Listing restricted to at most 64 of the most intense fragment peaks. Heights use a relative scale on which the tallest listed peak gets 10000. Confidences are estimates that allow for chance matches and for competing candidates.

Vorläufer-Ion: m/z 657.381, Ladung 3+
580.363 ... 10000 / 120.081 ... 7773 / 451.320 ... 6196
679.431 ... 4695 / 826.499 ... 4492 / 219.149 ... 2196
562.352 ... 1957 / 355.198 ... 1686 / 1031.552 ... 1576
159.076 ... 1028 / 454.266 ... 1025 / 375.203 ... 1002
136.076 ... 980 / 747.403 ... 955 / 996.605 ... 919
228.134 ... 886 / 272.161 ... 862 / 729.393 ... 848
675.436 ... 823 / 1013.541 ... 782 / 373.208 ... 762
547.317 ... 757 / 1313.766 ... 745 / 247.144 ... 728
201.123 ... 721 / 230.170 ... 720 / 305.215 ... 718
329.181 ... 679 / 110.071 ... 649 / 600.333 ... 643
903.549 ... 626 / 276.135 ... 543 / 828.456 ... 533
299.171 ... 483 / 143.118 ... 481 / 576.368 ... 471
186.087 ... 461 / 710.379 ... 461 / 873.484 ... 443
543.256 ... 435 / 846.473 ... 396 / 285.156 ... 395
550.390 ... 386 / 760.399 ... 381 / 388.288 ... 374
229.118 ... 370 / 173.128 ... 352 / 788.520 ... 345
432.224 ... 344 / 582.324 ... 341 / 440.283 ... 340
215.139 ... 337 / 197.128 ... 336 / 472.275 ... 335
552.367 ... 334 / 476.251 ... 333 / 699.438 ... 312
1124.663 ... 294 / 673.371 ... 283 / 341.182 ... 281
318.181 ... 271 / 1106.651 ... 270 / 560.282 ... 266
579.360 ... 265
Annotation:
  120.081 imm. F
  159.076 b2
  173.128 internal TV-CO
  186.087 internal QG
  197.128 internal LT-H2O
  201.123 internal TV
  215.139 internal LT
  219.149 internal FV-CO
  228.134 internal VQ
  229.118 internal VE
  247.144 internal FV
  272.161 b3
  276.135 internal QF
  285.156 internal VQG
  299.171 internal QGI
  305.215 cleaved tag
  318.181 internal GIF
  329.181 internal TVQ
  355.198 b4-H2O
  373.208 b4
  375.203 internal VQF
  432.224 internal FVQG
  451.320 y1
  454.266 b5-H2O
  472.275 b5
  476.251 internal TVQF
  562.352 y2-H2O
  580.363 y2
  582.324 b6-H2O
  600.333 b6
  679.431 y3
  729.393 b7-H2O
  747.403 b7
  826.499 y4
  828.456 b8-H2O
  846.473 b8
  996.605 y6
  1013.541 b10-H2O
  1031.552 b10
  1106.651 y7-H2O
  1124.663 y7
Candidate sequences:
* SALTVQFVQGIFVEK(+304.21), probability 0.99
Modifications: a TMTpro tag on K15
Elemental formula: C86[13C]7H149N19[15N]2O25
Monoisotopic mass: 1969.1209 Da
Matched intensity: 84%
Backbone bonds with an ion: 13 of 14
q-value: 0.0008
Measured neutral mass: 1969.121 Da

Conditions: The biological source of the sample is Rattus norvegicus. Digestion was done with trypsin. The experiment used Q Exactive HF as its mass spectrometer.